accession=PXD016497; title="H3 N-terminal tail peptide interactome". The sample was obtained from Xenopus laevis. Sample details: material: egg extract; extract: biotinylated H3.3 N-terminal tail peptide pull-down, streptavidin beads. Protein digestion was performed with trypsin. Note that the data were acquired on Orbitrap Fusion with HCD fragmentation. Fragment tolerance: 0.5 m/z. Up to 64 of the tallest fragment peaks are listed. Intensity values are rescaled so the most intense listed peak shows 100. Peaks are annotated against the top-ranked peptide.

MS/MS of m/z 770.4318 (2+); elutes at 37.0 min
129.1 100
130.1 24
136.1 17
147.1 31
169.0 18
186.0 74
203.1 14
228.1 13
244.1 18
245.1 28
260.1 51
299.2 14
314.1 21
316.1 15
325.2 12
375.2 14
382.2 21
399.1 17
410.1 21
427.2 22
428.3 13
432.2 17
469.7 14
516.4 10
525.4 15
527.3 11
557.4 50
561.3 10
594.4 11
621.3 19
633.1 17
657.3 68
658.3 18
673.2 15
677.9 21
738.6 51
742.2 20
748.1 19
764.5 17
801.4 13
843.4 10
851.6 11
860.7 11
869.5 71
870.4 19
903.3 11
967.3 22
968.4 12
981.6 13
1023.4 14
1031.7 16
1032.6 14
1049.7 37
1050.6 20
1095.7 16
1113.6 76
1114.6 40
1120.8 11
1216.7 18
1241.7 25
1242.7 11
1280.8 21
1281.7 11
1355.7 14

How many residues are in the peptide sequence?
It contains 15 residues.

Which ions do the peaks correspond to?
ion	m/z
y1-H2O	129.1
y1	147.1
b2-NH3	169.0
b2	186.0
y2	260.1
b3	299.2
y3	375.2
a5	399.1
b5-NH3	410.1
b5	427.2
y10^2	557.4
y12^2	621.3
y13^2	677.9
y8	869.5
y8 13C	870.4
y10	1113.6
y10 13C	1114.6
y12	1241.7
y12 13C	1242.7
b13	1280.8
b13 13C	1281.7

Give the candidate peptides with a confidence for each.
1) GQIGAPM[+15.9949]PGKVIDIK: confident